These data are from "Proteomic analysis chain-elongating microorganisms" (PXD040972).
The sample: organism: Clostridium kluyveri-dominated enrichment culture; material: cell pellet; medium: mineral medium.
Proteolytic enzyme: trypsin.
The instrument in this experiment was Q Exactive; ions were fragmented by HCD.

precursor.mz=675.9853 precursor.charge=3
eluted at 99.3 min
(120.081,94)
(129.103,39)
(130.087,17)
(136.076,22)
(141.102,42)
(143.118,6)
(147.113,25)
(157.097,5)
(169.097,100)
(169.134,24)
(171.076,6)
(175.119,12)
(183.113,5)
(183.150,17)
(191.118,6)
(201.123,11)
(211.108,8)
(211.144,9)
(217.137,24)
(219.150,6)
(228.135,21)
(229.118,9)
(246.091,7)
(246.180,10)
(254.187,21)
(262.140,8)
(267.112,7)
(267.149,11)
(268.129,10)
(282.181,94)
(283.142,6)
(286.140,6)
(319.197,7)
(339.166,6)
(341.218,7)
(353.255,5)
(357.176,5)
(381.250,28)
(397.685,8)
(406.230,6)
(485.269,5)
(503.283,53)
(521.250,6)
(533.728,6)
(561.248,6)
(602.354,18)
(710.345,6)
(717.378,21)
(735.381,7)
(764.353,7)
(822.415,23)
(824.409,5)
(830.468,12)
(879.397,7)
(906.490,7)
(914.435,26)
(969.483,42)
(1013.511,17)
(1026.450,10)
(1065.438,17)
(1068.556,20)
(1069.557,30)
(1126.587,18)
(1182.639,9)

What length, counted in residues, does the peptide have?
Residue count: 17.

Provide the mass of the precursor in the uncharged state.
Using (m/z − 1.00728) × 3, the mass is 2024.934 Da.

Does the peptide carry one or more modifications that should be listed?
No, there is none to report.

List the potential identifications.
1. FFEHNFQDMLDVPSTAK (0.99)

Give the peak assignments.
- 120.081: Imm-F
- 503.283: y5
- 129.103: y1-18
- 147.113: y1
- 717.378: y7
- 602.354: y6
- 1065.438: b8
- 130.087: y1-17
- 830.468: y8
- 201.123: y2-17
- 267.149: a2
- 268.129: internal PST-18
- 319.197: y3
- 561.248: b4
- 406.230: y4
- 286.140: internal PST
- 357.176: internal PSTA
- 485.269: y5-18

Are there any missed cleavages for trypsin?
No.

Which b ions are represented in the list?
b4 and b8.

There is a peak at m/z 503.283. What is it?
The peak at m/z 503.283 comes from y5, that is, the last 5 residues (PSTAK), charge 1+.